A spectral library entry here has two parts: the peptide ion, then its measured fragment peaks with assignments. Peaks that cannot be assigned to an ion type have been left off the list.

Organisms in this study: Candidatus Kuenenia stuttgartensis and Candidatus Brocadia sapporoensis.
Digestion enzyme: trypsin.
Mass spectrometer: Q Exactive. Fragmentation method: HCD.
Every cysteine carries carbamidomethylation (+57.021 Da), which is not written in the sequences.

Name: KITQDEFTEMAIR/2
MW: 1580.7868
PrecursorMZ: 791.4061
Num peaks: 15
120.081 477 Imm-F
158.093 161 y1-NH3
175.120 673 y1
224.176 260 b2-H2O
242.186 217 b2
490.285 271 y4
619.325 180 y5
720.373 201 y6
867.443 290 y7
996.485 591 y8
1111.514 634 y9
1222.552 155 y10-NH3
1239.565 334 y10
1340.624 999 y11
1453.713 285 y12
Confidence: 99%